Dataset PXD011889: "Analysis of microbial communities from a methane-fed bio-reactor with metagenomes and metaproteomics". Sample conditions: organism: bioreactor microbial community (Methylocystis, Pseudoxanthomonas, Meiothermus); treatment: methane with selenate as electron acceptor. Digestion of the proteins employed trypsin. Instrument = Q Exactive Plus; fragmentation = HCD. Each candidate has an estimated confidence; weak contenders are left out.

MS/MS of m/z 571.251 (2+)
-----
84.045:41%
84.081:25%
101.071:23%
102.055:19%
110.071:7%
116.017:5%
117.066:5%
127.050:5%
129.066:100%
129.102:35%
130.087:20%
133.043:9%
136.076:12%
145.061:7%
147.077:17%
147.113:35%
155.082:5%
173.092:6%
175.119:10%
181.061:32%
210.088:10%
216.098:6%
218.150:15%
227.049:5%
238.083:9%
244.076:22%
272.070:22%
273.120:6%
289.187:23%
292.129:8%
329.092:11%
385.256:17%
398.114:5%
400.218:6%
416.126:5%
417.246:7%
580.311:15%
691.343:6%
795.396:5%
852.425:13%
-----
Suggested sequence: EC(+57.02)GSQYQAAK
Reliability: 99%
Also possible: n/a
Molecular formula: C46H72N14O18S; Intensity explained: 56%; Cleavages seen: 7 of 9; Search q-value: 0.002; Order not shown by the fragments: E1-C2, S4-Q5
Peak identities:
imm(E-H2O): 84.045
imm(K-NH3): 84.081
imm(Q): 101.071
a1+: 102.055
y1-H2O+: 129.102
y1-NH3+: 130.087
imm(C(cam)): 133.043
imm(Y): 136.076
y1+: 147.113
y2+: 218.150
b2-H2O+: 272.070
int. GSQ: 273.120
y3+: 289.187
b3-H2O+: 329.092
y4-NH3+: 400.218
b4-H2O+: 416.126
y4+: 417.246
y5+: 580.311
y6-NH3+: 691.343
y7+: 795.396
y8+: 852.425